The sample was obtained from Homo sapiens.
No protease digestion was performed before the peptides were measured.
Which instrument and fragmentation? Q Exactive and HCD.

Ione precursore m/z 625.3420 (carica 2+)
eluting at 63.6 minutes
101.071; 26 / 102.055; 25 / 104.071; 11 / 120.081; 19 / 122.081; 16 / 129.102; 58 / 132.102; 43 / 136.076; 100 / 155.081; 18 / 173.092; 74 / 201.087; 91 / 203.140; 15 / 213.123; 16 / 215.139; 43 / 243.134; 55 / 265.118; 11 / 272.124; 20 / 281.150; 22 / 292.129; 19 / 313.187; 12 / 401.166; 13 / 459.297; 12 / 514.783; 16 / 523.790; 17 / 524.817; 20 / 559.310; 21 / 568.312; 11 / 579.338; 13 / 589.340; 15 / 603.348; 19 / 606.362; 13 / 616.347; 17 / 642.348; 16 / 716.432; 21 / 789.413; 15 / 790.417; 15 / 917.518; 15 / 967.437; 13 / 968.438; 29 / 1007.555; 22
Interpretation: LEYQIKTNQL
Confidence in the match: 90%
Not ruled out: n/a
Monoisotopic mass: 1248.6714 Da | Cleavages seen: 4 of 9 | Neutral mass: 1248.669 Da | Order not fixed by the main ion series: L1-E2, Y3-Q4, K6-Q9
Annotated peaks: Imm-Q 101.071, Imm-E 102.055, y1 132.102, Imm-Y 136.076, a2 215.139, b2 243.134, y5 603.348, y6 716.432, y8 1007.555
Apparently also in the isolation window: AEAEKLFKQAL/2 at m/z 624.36, with b2 201.087, y2 203.140, b3 272.124, b4 401.166, y4 459.297, y5 606.362, b6 642.348, b7 789.413